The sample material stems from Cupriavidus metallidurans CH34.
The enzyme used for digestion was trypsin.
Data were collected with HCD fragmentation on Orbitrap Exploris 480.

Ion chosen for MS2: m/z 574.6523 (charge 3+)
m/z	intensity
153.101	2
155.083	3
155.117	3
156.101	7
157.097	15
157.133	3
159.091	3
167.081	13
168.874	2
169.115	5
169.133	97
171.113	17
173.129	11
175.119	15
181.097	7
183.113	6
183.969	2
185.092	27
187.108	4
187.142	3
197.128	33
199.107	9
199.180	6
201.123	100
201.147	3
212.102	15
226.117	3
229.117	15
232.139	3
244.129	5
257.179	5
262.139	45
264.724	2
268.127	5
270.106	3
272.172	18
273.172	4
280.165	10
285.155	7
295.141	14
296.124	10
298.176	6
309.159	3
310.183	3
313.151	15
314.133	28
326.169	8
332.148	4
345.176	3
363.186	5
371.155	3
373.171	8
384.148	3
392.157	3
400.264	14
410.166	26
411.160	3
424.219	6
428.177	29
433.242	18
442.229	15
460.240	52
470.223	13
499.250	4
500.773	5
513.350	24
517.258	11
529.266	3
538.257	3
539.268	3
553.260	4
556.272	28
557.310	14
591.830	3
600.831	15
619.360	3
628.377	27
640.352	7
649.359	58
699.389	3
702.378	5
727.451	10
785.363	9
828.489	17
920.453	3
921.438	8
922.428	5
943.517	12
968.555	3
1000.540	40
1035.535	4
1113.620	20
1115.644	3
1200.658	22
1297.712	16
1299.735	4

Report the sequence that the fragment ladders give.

The precursor at m/z 574.6523 with charge 3+ has a neutral mass of 1720.935 Da.

y series (read from the C-terminus; start 19.018, water plus a proton):
y1 175.119: +156.101 = R
y2 272.172: +97.053 = P
y3 400.264: +128.092 = K
y4 513.350: +113.086 = L/I
y5 628.377: +115.027 = D
y6 727.451: +99.074 = V
y7 828.489: +101.038 = T
y8 943.517: +115.028 = D
y9 1000.540: +57.023 = G
y10 1113.620: +113.080 = L/I
y11 1200.658: +87.038 = S
y12 1297.712: +97.054 = P
MH+ exceeds the last y ion by 424.23, corresponding to a stretch of undetermined residues

b series, N-terminal end first, starting from the mass of a proton (1.007):
b2 229.117: +228.110 = possibly D + L/I, or E + V, or M + P (order not shown)
b3 326.169: +97.052 = P

Across the two ladders, b 326.169 to the complement of y 1297.712: 99.07 = V

Result: {228.110}PVPSLGDTVDLKPR, incomplete where a mass is shown. Leu and Ile weigh the same, so both are written L.

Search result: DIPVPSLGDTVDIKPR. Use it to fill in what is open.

The gap of 228.110 is DI, calculated 228.111.
Its calculated mass is 1720.936 Da, and the precursor gives 1720.935.

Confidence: 99%
Peaks accounted for: {"175.119": "y1", "201.123": "a2", "229.117": "b2", "257.179": "y4^2", "272.172": "y2", "298.176": "a3", "326.169": "b3", "373.171": "SLGD internal", "400.264": "y3", "470.223": "PSLGD internal", "500.773": "y9^2", "513.350": "y4", "557.310": "y10^2", "591.830": "y11-H2O^2", "600.831": "y11^2", "628.377": "y5", "640.352": "y12-H2O^2", "649.359": "y12^2", "727.451": "y6", "828.489": "y7", "943.517": "y8", "1000.540": "y9", "1113.620": "y10", "1200.658": "y11", "1297.712": "y12"}